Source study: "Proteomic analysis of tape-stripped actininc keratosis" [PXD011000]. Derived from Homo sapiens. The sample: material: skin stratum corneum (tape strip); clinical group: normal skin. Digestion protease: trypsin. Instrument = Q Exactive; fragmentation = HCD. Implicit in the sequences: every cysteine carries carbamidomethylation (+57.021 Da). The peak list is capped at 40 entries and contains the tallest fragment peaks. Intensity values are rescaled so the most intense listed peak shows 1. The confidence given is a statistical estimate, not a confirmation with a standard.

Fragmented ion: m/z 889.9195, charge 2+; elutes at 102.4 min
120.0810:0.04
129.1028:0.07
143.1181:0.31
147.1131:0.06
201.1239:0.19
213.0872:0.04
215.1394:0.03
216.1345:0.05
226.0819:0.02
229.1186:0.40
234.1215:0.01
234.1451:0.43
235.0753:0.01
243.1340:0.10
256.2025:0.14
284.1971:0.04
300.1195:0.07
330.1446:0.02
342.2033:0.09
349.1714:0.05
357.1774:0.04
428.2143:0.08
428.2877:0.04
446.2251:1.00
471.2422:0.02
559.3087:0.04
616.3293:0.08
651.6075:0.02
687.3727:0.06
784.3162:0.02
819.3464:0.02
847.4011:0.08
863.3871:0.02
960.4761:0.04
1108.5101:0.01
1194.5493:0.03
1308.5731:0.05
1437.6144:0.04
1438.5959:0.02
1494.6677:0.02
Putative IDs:
* DLLENSM[Oxidation]LCAGIPDSK - 99%
Elemental formula: C73H123N19O28S2
Error: +1.0 ppm
Share of listed intensity explained: 80%
Cleavages seen: 13 of 15
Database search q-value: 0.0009
Protein match: Kallikrein-7 (KLK7, P49862)
Protein's organism: Homo sapiens
Ions assigned:
  129.1028 y1-H2O
  147.1131 y1
  201.1239 a2
  213.0872 int(PD)
  215.1394 int(LE-CO)
  216.1345 y2-H2O
  229.1186 b2
  234.1451 y2
  235.0753 int(SM[Oxidation])
  243.1340 int(LE)
  300.1195 int(PDS)
  342.2033 b3
  349.1714 y3
  357.1774 int(LEN)
  428.2143 y4-H2O
  446.2251 y4
  471.2422 b4
  559.3087 y5
  616.3293 y6
  687.3727 y7
  819.3464 b7
  847.4011 y8
  960.4761 y9
  1194.5493 y11
  1437.6144 y13